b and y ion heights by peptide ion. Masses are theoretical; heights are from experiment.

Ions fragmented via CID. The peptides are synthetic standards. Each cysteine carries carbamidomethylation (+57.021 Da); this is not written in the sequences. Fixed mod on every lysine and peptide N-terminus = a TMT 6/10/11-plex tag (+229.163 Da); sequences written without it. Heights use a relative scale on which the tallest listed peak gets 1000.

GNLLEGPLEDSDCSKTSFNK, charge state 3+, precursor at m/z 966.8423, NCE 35
287.192 <10> [b1]
376.276 <80> [y1]
401.235 <140> [b2]
490.319 <70> [y2]
514.319 <230> [b3]
591.866 <60> [y6++]
627.403 <280> [b4]
635.382 <70> [y7++]
637.387 <80> [y3]
715.397 <920> [y8++]
724.419 <140> [y4]
756.445 <530> [b5]
772.911 <80> [y9++]
813.467 <190> [b6]
816.427 <1000> [y10++]
825.467 <170> [y5]
873.940 <150> [y11++]
910.520 <30> [b7]
938.462 <90> [y12++]
995.004 <40> [y13++]
1023.604 <90> [b8]
1037.530 <110> [b15++]
1043.530 <210> [y14++]
1072.041 <780> [y15++]
1088.054 <60> [b16++]
1131.570 <30> [b17++]
1136.562 <230> [y16++]
1152.646 <100> [b9]
1182.725 <40> [y6]
1193.104 <90> [y17++]
1205.104 <20> [b18++]
1249.646 <80> [y18++]
1262.125 <30> [b19++]
1267.673 <380> [b10]
1269.757 <100> [y7]
1306.667 <40> [y19++]
1354.705 <60> [b11]
1429.787 <40> [y8]
1469.732 <240> [b12]
1629.763 <10> [b13]
1631.846 <30> [y10]
1716.795 <10> [b14]
1746.873 <10> [y11]
1989.000 <20> [y13]

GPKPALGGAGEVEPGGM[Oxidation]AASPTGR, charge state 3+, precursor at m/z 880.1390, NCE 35
430.241 <83> [y4]
455.300 <56> [b5++]
509.243 <111> [y11++]
511.842 <83> [b6++]
517.273 <83> [y5]
540.352 <56> [b7++]
568.863 <83> [b8++]
588.310 <56> [y6]
604.382 <167> [b9++]
632.893 <83> [b10++]
659.347 <56> [y7]
697.414 <750> [b11++]
741.502 <56> [b3]
746.948 <611> [b12++]
811.469 <1000> [b13++]
917.017 <56> [b16++]
920.425 <28> [y10]
1017.478 <500> [y11]
1022.676 <28> [b6]
1061.572 <56> [b19++]
1105.088 <111> [b20++]
1146.521 <139> [y12]
1176.613 <28> [y23++]
1207.756 <28> [b9]
1245.589 <83> [y13]
1393.820 <28> [b11]
1431.653 <28> [y15]
1492.889 <56> [b12]
1621.931 <111> [b13]

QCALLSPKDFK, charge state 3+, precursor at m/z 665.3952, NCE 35
358.229 <120> [b1]
376.276 <60> [y1]
498.318 <20> [y4++]
518.259 <80> [b2]
523.344 <630> [y2]
546.845 <470> [y5++]
589.297 <150> [b3]
590.361 <310> [y6++]
638.371 <100> [y3]
646.903 <190> [y7++]
678.907 <80> [b8++]
702.381 <220> [b4]
703.445 <170> [y8++]
736.421 <1000> [b9++]
738.963 <140> [y9++]
809.955 <70> [b10++]
815.465 <220> [b5]
818.978 <300> [y10++]
902.497 <230> [b6]
995.629 <10> [y4]
1092.682 <80> [y5]
1179.714 <70> [y6]
1292.798 <20> [y7]

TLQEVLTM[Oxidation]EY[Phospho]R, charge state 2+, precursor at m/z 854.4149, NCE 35
331.218 <180> [b1]
398.141 <10> [y5++]
418.149 <620> [y2]
444.302 <240> [b2]
454.683 <10> [y6++]
547.191 <130> [y3]
568.738 <10> [y8++]
572.361 <330> [b3]
632.768 <20> [y9++]
689.310 <40> [y10++]
694.227 <130> [y4]
701.403 <630> [b4]
795.274 <400> [y5]
800.472 <1000> [b5]
908.358 <310> [y6]
913.556 <700> [b6]
1007.427 <300> [y7]
1014.603 <310> [b7]
1136.469 <120> [y8]
1161.639 <110> [b8]
1264.528 <30> [y9]
1290.681 <340> [b9]
1377.612 <180> [y10]
1533.711 <90> [b10]

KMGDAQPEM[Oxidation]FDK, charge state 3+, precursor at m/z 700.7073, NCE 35
376.276 <250> [y1]
445.762 <750> [b4++]
481.281 <62> [b5++]
491.303 <62> [y2]
506.255 <406> [y6++]
545.310 <844> [b6++]
570.284 <62> [y7++]
638.371 <125> [y3]
658.358 <1000> [b8++]
691.827 <62> [y10++]
731.875 <94> [b9++]
785.406 <94> [y4]
805.410 <62> [b10++]
862.923 <219> [b11++]
890.517 <31> [b4]
914.449 <31> [y5]
961.554 <31> [b5]
1011.502 <219> [y6]
1089.613 <281> [b6]
1210.598 <94> [y8]

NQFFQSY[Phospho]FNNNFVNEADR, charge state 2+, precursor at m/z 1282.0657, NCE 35
472.272 <130> [b2]
490.226 <30> [y4]
604.269 <90> [y5]
619.340 <120> [b3]
703.337 <70> [y6]
766.409 <130> [b4]
850.405 <90> [y7]
894.467 <190> [b5]
964.448 <110> [y8]
981.499 <70> [b6]
1046.433 <10> [y16++]
1078.491 <80> [y9]
1110.463 <20> [y17++]
1192.534 <100> [y10]
1224.529 <1000> [b7]
1339.603 <110> [y11]
1371.597 <60> [b8]
1485.640 <60> [b9]
1582.632 <70> [y12]
1599.683 <40> [b10]
1669.664 <100> [y13]
1713.726 <30> [b11]
1860.794 <40> [b12]
1944.791 <60> [y15]
1959.863 <60> [b13]